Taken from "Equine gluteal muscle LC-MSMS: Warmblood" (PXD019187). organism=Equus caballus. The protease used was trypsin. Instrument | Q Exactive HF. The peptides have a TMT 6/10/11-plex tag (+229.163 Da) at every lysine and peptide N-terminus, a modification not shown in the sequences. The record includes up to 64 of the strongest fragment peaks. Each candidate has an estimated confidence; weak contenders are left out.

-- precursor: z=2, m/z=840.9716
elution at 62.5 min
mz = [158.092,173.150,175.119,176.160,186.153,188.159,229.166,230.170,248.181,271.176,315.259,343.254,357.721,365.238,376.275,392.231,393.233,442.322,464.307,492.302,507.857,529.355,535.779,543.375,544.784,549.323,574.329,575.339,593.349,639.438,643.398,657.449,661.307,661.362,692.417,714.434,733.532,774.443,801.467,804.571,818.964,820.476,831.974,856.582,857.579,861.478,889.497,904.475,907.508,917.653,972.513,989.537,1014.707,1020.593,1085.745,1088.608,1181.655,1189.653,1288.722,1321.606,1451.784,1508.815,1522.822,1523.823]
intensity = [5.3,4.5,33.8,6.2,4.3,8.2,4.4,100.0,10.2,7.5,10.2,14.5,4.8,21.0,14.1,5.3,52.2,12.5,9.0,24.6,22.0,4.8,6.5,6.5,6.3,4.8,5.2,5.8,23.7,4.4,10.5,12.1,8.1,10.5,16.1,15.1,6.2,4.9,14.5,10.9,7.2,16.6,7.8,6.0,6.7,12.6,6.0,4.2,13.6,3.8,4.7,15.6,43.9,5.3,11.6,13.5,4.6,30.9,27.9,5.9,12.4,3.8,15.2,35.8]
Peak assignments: y1 +R = 175.12, y6 = 574.33, y7 +S = 661.36, y8 +I = 774.44, y9 +S = 861.48, y10 +Q = 989.54, y11 +V = 1088.61, y12 +T = 1189.65, y13 +V = 1288.72, b1 +Y = 393.23, b2 +V = 492.30, b3 +T = 593.35, b4 +V = 692.42, b5 +Q = 820.48, b6 +S = 907.51, b7 +I = 1020.59, y1-NH3 = 158.09, y2-NH3 = 271.18, y10-NH3 = 972.51, b3-H2O = 575.34, b6-H2O = 889.50, a1 = 365.24, a2 = 464.31, precursor-H2O++ = 831.97, intact tag = 230.17
Candidate: YVTVQSISGTGALR
Certainty: 99%
Mods: only the fixed ones; Formula: C71[13C]4H126N19[15N]O23; Calculated mass: 1679.9409 Da; Precursor error: -7.3 ppm; Cleavages seen: 9 of 13; Order not shown by the fragments: G9-L13